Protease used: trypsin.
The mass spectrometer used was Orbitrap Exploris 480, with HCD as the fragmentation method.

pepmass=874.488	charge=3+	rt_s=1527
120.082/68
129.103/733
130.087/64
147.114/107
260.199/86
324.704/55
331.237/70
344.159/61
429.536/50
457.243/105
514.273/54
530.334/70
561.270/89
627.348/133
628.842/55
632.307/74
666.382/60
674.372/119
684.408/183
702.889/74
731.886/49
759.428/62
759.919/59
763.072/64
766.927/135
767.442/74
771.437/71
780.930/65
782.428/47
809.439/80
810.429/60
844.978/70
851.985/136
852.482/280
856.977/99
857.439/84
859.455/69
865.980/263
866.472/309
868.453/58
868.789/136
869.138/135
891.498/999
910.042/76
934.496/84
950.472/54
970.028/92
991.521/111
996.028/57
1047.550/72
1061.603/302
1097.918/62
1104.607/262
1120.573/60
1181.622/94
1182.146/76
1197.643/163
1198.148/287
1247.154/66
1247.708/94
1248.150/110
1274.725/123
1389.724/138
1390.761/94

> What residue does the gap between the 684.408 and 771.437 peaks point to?
The step is 87.029; serine (S) has residue mass 87.032 and matches it.

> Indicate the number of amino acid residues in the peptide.
It has 26 residues.

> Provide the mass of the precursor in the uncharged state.
2620.442 Da = 3 × (m/z − 1.00728).

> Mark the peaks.
147.114  y1 +K
260.199  y2 +I
331.237  y3 +A
530.334  y5 +AQ
891.498  y8 +PYT
1061.603  y10 +GI
1274.725  y13 +GGV
1389.724  y14 +D
759.428  y15^2 +K
1197.643  y24^2
1247.154  y25^2 +V
684.408  b7
771.437  b8 +S
934.496  b9 +Y
991.521  b10 +G
1104.607  b11 +L
674.372  b13^2 +KD
702.889  b14^2 +G
780.930  b16^2 +GV
809.439  b17^2 +G
865.980  b18^2 +I
996.028  b20^2 +PY
1181.622  b24^2
129.103  y1-18
130.087  y1-17
628.842  y13-18^2
666.382  b7-18
856.977  b18-18^2
344.159  int GGQT
561.270  int PYTAQ
632.307  int PYTAQA
1198.148  y24^2 isotope

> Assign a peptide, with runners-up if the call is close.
{"KVGGQTISYGLKDGGVGIPYTAQAIK": "99%"}

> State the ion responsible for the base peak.
At m/z 891.498: y8, corresponding to the last 8 residues (PYTAQAIK), charge 1+.

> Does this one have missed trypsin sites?
No cut occurred after K1 and K12, so the count is 2.

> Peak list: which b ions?
b7, b8, b9, b10, b11, b13, b14, b16, b17, b18, b20 and b24.